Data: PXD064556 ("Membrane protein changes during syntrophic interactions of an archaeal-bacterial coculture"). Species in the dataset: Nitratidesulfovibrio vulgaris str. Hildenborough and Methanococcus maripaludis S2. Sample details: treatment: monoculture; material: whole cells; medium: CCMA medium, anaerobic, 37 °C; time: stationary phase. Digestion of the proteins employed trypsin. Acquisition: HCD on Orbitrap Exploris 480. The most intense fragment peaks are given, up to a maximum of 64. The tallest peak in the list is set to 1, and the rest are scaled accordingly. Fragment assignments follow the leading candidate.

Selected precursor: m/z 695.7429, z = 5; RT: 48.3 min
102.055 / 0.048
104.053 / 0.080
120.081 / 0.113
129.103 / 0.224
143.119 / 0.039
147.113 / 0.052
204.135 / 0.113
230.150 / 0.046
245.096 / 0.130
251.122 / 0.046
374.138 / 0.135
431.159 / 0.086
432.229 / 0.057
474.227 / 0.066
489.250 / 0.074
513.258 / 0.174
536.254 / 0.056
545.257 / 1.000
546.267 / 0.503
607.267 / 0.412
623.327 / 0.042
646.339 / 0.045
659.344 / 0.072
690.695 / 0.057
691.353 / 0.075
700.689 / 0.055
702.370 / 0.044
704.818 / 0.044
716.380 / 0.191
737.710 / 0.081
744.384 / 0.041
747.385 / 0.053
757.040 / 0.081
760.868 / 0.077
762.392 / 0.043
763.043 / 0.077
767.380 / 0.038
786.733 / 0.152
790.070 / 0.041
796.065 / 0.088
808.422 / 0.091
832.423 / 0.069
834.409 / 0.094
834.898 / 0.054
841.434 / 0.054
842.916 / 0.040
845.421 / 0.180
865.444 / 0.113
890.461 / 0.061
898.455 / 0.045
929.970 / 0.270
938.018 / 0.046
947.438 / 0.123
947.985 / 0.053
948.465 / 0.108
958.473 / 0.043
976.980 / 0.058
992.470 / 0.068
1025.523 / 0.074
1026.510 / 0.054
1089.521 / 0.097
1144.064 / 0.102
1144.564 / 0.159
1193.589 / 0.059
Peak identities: 102.055 (immonium E) | 104.053 (immonium M) | 120.081 (immonium F) | 129.103 (y1-H2O) | 147.113 (y1) | 204.135 (y2) | 245.096 (int. PM[+15.9949]) | 251.122 (a2) | 374.138 (int. PM[+15.9949]E) | 431.159 (int. PM[+15.9949]EG) | 432.229 (y4) | 474.227 (b8++) | 489.250 (y5) | 513.258 (y11-CH4SO++) | 536.254 (y11-H2O++) | 545.257 (y11++) | 546.267 (y6) | 607.267 (b5) | 659.344 (y7) | 716.380 (y8) | 760.868 (b13++) | 763.043 (b20+++) | 796.065 (b21+++) | 832.423 (b7) | 834.409 (b14++) | 845.421 (y9) | 898.455 (b15++) | 947.438 (b8) | 947.985 (b16++) | 992.470 (y10) | 1025.523 (y20-H2O++) | 1089.521 (y11) | 1144.064 (b20++) | 1144.564 (b20++ M+1) | 1193.589 (b21++)
First choice: MFGRDPKDPFSEIFKVFGMGVPM[+15.9949]EGLGGPMGK
P(correct): 0.99
Modified residues: oxidation on M23
Molecular formula: C157H240N38O43S4
Error: +3.9 ppm
Explained intensity: 72%
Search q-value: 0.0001
Organism: Methanococcus maripaludis
Neutral mass: 3473.678 Da
Order taken from the database: M1-D5, P6-K7, P9-I13, F17-G20, P29-M30